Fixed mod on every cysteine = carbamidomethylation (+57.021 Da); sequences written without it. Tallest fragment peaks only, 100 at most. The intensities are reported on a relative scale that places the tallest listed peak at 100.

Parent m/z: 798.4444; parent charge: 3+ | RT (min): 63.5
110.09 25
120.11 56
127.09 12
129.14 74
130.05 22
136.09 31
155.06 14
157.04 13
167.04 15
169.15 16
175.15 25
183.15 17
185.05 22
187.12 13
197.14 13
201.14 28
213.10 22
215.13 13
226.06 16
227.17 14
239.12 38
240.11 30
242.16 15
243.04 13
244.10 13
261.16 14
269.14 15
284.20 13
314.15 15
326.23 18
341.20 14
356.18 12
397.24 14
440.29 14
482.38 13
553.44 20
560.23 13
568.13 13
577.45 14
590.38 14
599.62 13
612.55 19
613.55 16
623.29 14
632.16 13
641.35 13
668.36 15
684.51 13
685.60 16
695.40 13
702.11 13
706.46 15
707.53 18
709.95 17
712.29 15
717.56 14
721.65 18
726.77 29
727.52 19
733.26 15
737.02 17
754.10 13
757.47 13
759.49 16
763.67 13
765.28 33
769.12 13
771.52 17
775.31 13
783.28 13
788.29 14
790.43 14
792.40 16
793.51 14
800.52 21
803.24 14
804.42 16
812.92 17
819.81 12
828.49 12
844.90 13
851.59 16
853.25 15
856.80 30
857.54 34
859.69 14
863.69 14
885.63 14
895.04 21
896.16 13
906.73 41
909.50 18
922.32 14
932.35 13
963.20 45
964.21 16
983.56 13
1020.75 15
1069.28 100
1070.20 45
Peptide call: QKPDIVLFPEPVRVLEGETAR
Estimated confidence: 98%
Modified residues: none
Molecular formula: C108H177N29O32
Matched intensity: 25%
From protein: Titin (Ttn, A2ASS6)
Location: 1845-1865
Species: Mus musculus
Precursor neutral mass: 2392.311 Da
Stretches of unproven order: Q1-K2, F8-V14, L15-A20
Fragment annotation:
| m/z | ion |
|---|---|
| 120.11 | imm(F) |
| 129.14 | b2^2+ |
| 175.15 | y1 |
| 239.12 | b2-H2O or y4^2+ |
| 326.23 | a3 |
| 775.31 | y7 |
| 800.52 | y14^2+ |
| 856.80 | y15^2+ |
| 906.73 | y16^2+ |
| 963.20 | y17^2+ |
| 1020.75 | y18^2+ |
| 1069.28 | y19^2+ |

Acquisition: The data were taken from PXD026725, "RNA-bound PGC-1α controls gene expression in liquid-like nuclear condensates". This sample is of Mus musculus origin. Digestion: trypsin. Low-resolution MS/MS; allow 0.5 m/z on fragment masses.